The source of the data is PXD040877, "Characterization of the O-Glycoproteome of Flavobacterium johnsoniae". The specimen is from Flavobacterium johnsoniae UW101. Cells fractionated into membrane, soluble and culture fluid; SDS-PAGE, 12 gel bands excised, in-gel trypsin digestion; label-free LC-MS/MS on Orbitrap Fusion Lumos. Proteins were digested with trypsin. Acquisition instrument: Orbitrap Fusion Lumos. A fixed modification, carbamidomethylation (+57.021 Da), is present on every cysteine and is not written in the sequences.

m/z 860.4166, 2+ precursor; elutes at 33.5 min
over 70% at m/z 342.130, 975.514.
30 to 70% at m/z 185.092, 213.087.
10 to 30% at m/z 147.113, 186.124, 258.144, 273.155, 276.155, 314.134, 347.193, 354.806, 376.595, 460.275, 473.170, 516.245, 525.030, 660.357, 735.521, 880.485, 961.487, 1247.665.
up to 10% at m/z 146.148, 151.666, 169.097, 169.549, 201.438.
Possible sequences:
- [Delta:H(2)C(2)]-DAEMSGKPFAAELAEK - fairly confident, 90%
Intensity explained: 79% | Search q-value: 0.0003 | Protein's organism: Flavobacterium johnsoniae | Order not shown by the fragments: D1-A2, S5-K7, P8-A10, A11-E12
Peak identities: b3 at 342.13, y9 at 975.51, b2 at 213.09, a2 at 185.09, y2-H2O at 258.14, y3 at 347.19, y12 at 1247.67, y4 at 460.28, b4 at 473.17, y2 at 276.16, a3 at 314.13, internal SGK at 273.16, y1 at 147.11, internal PFAAE at 516.25, internal GK at 186.12, y6 at 660.36